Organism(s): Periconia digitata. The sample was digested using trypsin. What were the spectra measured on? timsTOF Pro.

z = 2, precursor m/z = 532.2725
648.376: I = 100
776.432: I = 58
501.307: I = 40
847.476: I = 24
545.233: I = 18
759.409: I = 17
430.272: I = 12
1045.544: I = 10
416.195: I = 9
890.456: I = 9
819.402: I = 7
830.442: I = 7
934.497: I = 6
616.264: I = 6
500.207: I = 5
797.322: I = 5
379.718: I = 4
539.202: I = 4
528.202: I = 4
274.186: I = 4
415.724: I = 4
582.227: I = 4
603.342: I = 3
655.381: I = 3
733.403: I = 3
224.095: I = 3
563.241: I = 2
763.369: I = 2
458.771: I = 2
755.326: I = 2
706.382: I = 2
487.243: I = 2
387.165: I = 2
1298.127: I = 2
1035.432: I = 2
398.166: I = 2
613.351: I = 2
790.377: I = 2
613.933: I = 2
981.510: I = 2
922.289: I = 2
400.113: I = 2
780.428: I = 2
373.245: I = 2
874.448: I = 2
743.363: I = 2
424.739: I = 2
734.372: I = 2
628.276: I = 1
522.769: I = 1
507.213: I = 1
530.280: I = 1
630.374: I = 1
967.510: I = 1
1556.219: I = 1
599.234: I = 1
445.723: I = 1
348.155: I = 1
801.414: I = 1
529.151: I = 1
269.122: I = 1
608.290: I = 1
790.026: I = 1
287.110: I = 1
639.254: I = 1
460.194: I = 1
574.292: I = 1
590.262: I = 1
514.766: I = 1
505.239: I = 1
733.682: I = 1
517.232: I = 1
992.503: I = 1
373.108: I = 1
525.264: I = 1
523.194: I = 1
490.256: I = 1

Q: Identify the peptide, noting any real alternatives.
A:
#1 ESAQFAGVVR (99%)

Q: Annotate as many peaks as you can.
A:
274.186: y2
373.245: y3
430.272: y4
501.307: y5
648.376: y6
776.432: y7
847.476: y8
934.497: y9
563.241: b5
790.377: b8
759.409: y7-17
830.442: y8-17
415.724: y8-17(2+)
398.166: b4-18
545.233: b5-18
616.264: b6-18